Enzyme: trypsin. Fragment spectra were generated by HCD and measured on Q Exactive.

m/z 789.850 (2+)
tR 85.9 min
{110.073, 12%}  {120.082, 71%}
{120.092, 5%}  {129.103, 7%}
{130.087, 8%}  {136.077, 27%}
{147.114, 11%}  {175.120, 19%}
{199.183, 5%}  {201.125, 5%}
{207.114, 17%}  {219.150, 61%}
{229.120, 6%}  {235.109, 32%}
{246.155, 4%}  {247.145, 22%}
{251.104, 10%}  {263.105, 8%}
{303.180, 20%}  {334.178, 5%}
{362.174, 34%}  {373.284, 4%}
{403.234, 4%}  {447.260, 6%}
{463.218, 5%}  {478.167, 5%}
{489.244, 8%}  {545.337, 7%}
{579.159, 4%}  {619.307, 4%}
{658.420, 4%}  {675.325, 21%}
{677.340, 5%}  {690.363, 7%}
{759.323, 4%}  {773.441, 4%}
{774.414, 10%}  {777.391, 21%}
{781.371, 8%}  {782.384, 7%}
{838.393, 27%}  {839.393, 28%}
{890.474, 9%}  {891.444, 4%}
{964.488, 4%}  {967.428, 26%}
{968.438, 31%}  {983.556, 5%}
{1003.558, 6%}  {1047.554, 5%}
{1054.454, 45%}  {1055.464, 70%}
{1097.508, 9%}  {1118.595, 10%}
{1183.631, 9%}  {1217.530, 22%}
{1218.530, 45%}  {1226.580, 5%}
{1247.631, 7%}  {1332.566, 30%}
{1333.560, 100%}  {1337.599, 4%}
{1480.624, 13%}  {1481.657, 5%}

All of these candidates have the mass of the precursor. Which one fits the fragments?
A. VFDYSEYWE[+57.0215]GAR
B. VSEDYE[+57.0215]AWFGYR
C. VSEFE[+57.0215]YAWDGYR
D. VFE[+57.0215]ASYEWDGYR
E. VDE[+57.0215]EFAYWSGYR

A

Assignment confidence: strong
Assigned peaks:
120.08: imm F
136.08: imm Y
175.12: y1
219.15: a2
235.11: internal FD-CO
246.16: y2
247.15: b2
251.10: internal YS
263.11: internal FD
303.18: y3
334.18: a3
362.17: b3
489.24: y4
675.33: y5
838.39: y6
839.39: y6 isotope
967.43: y7
968.44: y7 isotope
1054.45: y8
1217.53: y9
1332.57: y10
1333.56: b10